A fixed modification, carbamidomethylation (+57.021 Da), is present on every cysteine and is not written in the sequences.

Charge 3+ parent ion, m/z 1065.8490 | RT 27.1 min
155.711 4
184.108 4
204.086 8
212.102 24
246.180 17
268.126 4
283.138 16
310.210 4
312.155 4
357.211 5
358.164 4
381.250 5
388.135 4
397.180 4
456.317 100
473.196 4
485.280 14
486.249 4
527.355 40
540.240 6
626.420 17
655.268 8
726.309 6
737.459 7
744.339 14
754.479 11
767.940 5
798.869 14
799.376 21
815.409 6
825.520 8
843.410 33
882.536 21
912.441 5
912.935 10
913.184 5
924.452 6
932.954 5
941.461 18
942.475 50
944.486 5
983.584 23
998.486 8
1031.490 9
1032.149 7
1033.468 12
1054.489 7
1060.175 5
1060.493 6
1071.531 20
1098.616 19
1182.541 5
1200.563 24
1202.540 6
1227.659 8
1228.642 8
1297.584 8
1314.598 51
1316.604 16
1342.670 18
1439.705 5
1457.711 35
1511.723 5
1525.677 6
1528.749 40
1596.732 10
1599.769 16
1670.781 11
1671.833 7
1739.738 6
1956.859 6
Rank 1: KEVEEEVVEENPNAAADDEDTGAQVAPIVK (99%)
Modifications: none
Formula: C134H215N35O55
Calculated monoisotopic mass: 3194.5103 Da
Error: +4.7 ppm
Intensity explained: 81%
Cleavages seen: 23 of 29
Precursor neutral mass: 3194.525 Da
Residues whose order the peaks leave open: K1-V3, P12-N13, P27-I28, V29-K30
Assignments: y4 = 456.317 | b11 = 1314.598 | b8 = 942.475 | y15 = 1528.749 | y5 = 527.355 | y14 = 1457.711 | b7 = 843.410 | b10 = 1200.563 | int. NP = 212.102 | y10 = 983.584 | b14²⁺ isotope = 799.376 | y9 = 882.536 | b9 = 1071.531 | y11 = 1098.616 | y13 = 1342.670 | y19²⁺ = 941.461 | y6 = 626.420 | y2 = 246.180 | int. PNA = 283.138 | y16 = 1599.769 | b14²⁺ = 798.869 | b6 = 744.339 | y7 = 754.479 | b14 = 1596.732 | y8 = 825.520 | b11-NH3 = 1297.584 | y20²⁺ = 998.486 | y12 = 1227.659 | b9-NH3 = 1054.489 | y7-NH3 = 737.459 | b13 = 1525.677 | b8-H2O = 924.452 | a7 = 815.409 | int. PNAAAD = 540.240 | y14-H2O = 1439.705 | b10-H2O = 1182.541 | y15-NH3 = 1511.723 | b3 = 357.211 | y19-NH3²⁺ = 932.954 | int. VAPI = 381.250 | p-NH3³⁺ = 1060.175 | b4 = 486.249 | int. PIV = 310.210 | int. NPNA = 397.180 | int. NP-CO = 184.108 | int. EEE = 388.135

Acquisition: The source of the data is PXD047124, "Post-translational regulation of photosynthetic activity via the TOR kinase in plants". Sample species: Nicotiana benthamiana. The sample: material: leaf; treatment: vehicle (DMSO). Peptides were produced with trypsin as the protease. Fragmentation: HCD; instrument: Q Exactive.